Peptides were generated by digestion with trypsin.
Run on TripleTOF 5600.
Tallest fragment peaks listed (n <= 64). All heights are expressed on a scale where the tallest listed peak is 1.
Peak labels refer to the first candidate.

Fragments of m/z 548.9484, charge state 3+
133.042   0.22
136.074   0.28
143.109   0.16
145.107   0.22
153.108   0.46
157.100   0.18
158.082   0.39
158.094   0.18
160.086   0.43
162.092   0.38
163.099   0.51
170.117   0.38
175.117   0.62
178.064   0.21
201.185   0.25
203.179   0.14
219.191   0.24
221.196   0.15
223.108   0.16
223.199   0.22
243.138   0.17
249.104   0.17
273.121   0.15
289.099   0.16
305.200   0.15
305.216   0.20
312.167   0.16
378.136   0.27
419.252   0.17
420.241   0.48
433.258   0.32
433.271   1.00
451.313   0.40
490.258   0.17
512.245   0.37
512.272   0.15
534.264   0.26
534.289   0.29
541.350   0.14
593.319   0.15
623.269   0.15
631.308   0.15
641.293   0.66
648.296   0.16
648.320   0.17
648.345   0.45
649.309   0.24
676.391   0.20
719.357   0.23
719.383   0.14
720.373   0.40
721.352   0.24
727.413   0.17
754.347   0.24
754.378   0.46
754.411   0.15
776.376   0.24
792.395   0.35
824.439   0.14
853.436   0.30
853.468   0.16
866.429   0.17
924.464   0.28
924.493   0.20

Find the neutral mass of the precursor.
1643.823 Da, which is the difference m/z − 1.00728 multiplied by 3.

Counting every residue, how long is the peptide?
11 amino acid residues.

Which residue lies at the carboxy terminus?
R, arginine.

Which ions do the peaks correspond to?
175.117 y1; 512.245 y4; 641.293 y5; 754.378 y6; 853.436 y7; 924.493 y8; 433.271 b1; 721.352 b3; 792.395 b4; 158.094 y1-NH3; 623.269 y5-H2O; 133.042 imm. C(cam); 136.074 imm. Y

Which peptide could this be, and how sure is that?
1. (+304.21)-QC(+57.02)QAVIESSYR (0.99)

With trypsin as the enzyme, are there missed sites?
No site was missed.

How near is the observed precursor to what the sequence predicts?
Theoretical m/z 548.9487; mass error -0.6 ppm.

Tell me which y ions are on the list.
y1, y4, y5, y6, y7 and y8.

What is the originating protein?
Carnitine O-palmitoyltransferase 1, muscle isoform (CPT1B, A0ABI7Z9M6), residues 525 to 535.